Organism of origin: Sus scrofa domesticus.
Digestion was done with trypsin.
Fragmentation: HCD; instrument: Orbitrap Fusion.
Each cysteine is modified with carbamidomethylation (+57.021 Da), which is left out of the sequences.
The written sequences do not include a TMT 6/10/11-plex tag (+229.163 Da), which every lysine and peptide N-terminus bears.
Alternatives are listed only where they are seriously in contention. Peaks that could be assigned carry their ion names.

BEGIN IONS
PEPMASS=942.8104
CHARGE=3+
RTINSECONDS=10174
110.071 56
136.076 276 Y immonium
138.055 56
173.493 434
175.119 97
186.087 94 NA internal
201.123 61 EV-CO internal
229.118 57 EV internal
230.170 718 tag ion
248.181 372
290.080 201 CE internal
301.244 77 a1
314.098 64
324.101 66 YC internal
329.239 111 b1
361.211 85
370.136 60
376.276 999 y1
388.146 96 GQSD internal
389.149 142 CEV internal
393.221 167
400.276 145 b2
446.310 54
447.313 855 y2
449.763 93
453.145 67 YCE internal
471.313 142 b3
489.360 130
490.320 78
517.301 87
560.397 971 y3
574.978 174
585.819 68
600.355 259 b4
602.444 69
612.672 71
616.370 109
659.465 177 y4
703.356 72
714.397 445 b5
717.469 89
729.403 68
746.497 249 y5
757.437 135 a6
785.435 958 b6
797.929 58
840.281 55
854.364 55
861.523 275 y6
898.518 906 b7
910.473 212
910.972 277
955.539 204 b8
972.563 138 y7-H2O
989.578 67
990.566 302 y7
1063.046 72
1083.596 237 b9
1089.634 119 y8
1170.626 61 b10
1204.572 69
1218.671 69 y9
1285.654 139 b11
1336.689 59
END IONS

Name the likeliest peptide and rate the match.
VAAENAIGQSDYCEVEDSVLAK (99%)

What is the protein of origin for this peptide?
Titin (A0A480SN35), residues 8932 to 8953; it is shared, with other genes numbering 18.

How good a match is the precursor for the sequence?
Calc. m/z 942.8126, error -2.3 ppm.

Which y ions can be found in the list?
y1, y2, y3, y4, y5, y6, y7, y8 and y9.